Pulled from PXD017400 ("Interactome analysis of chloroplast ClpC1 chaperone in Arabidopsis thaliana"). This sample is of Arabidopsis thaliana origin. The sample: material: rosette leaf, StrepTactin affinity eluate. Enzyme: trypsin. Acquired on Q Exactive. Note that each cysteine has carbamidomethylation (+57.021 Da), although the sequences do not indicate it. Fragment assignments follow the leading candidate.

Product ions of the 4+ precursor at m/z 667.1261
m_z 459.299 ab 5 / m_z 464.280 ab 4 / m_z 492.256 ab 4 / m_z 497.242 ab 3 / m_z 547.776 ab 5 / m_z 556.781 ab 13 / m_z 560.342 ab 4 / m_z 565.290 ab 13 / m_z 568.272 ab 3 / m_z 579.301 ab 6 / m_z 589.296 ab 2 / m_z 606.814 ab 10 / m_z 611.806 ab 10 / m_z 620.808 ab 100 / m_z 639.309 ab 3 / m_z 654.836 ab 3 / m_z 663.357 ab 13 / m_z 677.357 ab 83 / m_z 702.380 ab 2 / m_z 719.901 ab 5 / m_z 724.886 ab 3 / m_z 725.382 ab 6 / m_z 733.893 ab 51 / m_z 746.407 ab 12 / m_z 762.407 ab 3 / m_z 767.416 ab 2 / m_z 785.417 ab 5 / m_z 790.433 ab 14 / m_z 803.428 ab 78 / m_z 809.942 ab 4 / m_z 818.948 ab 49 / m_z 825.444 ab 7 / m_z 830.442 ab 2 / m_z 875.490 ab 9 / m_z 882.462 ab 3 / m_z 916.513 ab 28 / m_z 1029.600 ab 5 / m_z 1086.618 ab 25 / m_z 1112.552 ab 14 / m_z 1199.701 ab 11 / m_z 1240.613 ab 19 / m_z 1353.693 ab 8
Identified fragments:
- y5, 459.299
- b9²⁺, 492.256
- b10-H2O²⁺, 547.776
- b10²⁺, 556.781
- y6, 560.342
- b5, 579.301
- b11-H2O²⁺, 611.806
- b11²⁺, 620.808
- b12²⁺, 677.357
- b13-H2O²⁺, 724.886
- b13-NH3²⁺, 725.382
- b13²⁺, 733.893
- y8, 746.407
- y9-H2O, 785.417
- b14²⁺, 790.433
- y9, 803.428
- b15-H2O²⁺, 809.942
- b15²⁺, 818.948
- b7, 825.444
- b16²⁺, 875.490
- b8, 882.462
- y10, 916.513
- y11, 1029.600
- y12, 1086.618
- b10, 1112.552
- y13, 1199.701
- b11, 1240.613
- b12, 1353.693
Top hit: RLGHN(deam)FVGTEQILLGLIGEGTGIAAK (95%)
Molecular formula: C119H197N33O36 | Calculated monoisotopic mass: 2664.4599 Da | Intensity explained: 90% | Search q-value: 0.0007 | Stretches of unproven order: R1-N5, F6-V7, E19-G20, G22-K26